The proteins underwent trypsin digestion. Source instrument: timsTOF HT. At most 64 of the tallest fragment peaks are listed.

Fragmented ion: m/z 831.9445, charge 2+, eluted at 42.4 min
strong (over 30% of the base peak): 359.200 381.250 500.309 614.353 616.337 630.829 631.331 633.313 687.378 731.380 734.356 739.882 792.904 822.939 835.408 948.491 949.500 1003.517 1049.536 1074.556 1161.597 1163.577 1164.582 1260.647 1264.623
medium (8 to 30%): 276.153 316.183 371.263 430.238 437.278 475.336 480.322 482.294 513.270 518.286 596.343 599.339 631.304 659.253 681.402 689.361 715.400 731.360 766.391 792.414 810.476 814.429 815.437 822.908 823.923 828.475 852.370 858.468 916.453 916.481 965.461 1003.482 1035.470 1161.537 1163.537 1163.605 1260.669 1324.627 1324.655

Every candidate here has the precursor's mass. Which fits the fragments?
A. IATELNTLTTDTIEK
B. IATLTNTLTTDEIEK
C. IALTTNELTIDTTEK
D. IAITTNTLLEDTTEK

Candidate B: IATLTNTLTTDEIEK. Count the b and y ions that match: 3 for A, 15 for B, 7 for C and 11 for D.

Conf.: confident, 99%
Identified fragments: y2 = 276.153; b4-H2O = 381.250; b5-H2O = 482.294; b5 = 500.309; y4 = 518.286; b6-H2O = 596.343; b6 = 614.353; y5 = 633.313; y12(2+) = 689.361; b7 = 715.400; y13-NH3(2+) = 731.360; y6 = 734.356; y13(2+) = 739.882; y14-H2O(2+) = 766.391; b8-H2O = 810.476; prec-H2O(2+) = 822.939; b8 = 828.475; y7 = 835.408; y8 = 948.491; y8+i = 949.500; y9 = 1049.536; y10 = 1163.577; y10+i = 1164.582; y11 = 1264.623